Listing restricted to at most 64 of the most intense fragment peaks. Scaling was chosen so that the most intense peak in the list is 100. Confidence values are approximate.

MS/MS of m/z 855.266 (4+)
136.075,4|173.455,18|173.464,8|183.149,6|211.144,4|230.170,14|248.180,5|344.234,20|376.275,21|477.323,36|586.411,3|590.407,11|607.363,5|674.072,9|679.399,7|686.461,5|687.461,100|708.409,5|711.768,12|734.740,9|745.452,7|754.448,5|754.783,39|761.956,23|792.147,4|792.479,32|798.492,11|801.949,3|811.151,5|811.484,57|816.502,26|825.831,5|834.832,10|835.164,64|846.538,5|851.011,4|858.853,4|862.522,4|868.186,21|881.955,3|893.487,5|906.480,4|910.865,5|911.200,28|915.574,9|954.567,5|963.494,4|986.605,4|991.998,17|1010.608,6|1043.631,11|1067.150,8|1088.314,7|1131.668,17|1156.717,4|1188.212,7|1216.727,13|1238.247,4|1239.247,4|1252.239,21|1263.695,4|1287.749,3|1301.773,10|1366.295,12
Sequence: [TMT6plex]-FALK[TMT6plex]GEENK[TMT6plex]TTLLELGAVEPLTK[TMT6plex], 99%
Modifications: a TMT 6/10/11-plex tag on the N-terminus, a TMT 6/10/11-plex tag on K4, a TMT 6/10/11-plex tag on K9 and a TMT 6/10/11-plex tag on K23
Elemental formula: C145[13C]16H269N31[15N]4O44
Explained intensity: 75%
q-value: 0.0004
Protein: Armadillo repeat-containing protein 3 (ARMC3, Q5W041)
Residues: 52-74
Precursor neutral mass: 3417.035 Da
Fragment annotation: 376.28 y1, 477.32 y2, 590.41 y3, 687.46 y4, 344.23 y4(2+), 816.50 y5, 915.57 y6, 986.61 y7, 1043.63 y8, 1156.72 y9, 1010.61 b12(2+), 674.07 b12(3+), 1067.15 b13(2+), 711.77 b13(3+), 1131.67 b14(2+), 754.78 b14(3+), 1188.21 b15(2+), 792.48 b15(3+), 1216.73 b16(2+), 811.48 b16(3+), 1252.24 b17(2+), 835.16 b17(3+), 1301.77 b18(2+), 868.19 b18(3+), 1366.30 b19(2+), 911.20 b19(3+), 798.49 y5-18, 851.01 parent-17(4+), 183.15 int(PL-28), 211.14 int(PL), 230.17 cleaved tag

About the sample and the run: The sample under study is from Homo sapiens. The sample: material: sperm from semen; clinical group: normal. The proteins had been digested by trypsin. Mass spectrometer: Orbitrap Fusion. Fragmentation method: HCD.